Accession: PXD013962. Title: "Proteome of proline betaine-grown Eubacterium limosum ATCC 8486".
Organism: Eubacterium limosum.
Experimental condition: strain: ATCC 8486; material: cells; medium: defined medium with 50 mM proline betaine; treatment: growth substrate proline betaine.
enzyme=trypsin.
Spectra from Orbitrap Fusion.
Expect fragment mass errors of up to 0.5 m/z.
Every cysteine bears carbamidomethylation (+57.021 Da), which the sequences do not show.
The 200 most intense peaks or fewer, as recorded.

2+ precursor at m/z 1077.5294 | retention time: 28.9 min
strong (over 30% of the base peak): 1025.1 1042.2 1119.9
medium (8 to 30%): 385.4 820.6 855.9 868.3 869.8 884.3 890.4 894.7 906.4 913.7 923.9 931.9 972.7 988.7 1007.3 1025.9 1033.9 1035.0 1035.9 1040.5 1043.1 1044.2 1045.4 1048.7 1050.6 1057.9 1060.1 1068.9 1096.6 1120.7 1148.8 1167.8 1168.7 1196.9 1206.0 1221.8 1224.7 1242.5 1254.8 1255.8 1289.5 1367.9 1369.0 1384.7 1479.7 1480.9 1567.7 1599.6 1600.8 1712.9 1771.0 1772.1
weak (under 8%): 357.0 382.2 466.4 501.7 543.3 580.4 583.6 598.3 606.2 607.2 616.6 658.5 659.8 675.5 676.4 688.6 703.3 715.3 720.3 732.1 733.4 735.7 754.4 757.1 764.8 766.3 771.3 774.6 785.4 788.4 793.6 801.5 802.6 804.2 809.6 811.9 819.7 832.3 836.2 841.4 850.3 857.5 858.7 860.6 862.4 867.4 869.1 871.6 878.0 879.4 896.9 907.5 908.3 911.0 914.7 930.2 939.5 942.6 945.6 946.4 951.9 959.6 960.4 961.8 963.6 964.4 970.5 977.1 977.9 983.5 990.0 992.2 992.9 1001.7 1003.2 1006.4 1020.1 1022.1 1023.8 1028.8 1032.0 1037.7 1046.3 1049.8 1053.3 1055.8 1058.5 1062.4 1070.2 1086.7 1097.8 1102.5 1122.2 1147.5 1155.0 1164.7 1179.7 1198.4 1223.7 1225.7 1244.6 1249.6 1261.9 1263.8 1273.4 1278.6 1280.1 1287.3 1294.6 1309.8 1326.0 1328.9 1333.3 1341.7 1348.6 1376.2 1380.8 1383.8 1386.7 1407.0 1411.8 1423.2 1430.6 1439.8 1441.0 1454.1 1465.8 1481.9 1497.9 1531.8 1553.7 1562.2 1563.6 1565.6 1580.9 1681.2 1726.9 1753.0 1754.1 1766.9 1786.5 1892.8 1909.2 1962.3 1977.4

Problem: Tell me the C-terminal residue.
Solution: Lysine [K].

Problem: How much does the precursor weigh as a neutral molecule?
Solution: The calculation (m/z − 1.00728) × 2 returns 2153.044 Da.

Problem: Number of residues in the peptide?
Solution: It has 21 residues.

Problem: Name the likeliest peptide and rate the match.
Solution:
1. SQILLCGGTGCTSSGSQTLVK (secure)

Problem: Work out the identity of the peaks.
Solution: y6 (675.5), b7-H2O (754.4), y9 (906.4), y9 M+1 (907.5), y18²⁺ (913.7), y10 (1007.3), y20-H2O²⁺ (1025.1), y20²⁺ (1033.9), b11 (1147.5), y12 (1224.7), y12 M+1 (1225.7), b15 (1479.7), y16 (1599.6), y16 M+1 (1600.8), y17 (1712.9)

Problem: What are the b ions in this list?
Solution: b11 and b15.

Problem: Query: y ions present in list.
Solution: y6, y9, y10, y12, y16, y17, y18 and y20.

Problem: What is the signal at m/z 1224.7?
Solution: m/z 1224.7 is labelled y12, which refers to the last 12 residues (GCTSSGSQTLVK), charge 1+.